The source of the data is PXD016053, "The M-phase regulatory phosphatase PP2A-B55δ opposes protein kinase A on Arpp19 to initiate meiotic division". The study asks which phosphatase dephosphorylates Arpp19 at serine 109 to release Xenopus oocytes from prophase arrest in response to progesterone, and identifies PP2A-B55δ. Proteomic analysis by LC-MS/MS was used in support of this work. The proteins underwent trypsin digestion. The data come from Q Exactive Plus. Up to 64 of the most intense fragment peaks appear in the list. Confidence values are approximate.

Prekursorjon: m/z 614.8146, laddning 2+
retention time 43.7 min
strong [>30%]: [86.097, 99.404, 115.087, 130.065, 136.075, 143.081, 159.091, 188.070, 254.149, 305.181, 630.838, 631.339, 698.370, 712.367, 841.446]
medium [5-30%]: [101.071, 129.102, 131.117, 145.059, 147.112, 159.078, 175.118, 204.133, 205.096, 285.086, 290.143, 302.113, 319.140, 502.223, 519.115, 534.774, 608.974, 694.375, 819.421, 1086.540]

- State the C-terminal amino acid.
  K, that is, lysine.

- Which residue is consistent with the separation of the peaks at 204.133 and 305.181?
  The gap comes to 101.048. The residue that fits is threonine (T), residue mass 101.048.

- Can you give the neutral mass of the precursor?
  It is 1227.615 Da, since (m/z − 1.00728) × 2 gives that value.

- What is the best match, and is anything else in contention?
  AASGTFEFITGK [confident]

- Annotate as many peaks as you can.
  y1	147.11
y2	204.13
y3	305.18
y6	694.38
y7	841.45
y10	1086.54
b2	143.08
y1-18	129.10
y10-18(2+)	534.77
a2	115.09
Imm-L/I	86.10

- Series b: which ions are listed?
  b2.

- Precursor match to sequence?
  The calculated m/z equals 614.8141; accordingly, the error equals +0.9 ppm.

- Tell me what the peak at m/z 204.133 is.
  m/z: 204.133 | Ion: y2 | Description: the last 2 residues (GK), charge 1+

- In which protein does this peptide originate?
  MGC83495 protein (vwa5a.2.L, Q6IND5), residues 435 to 446.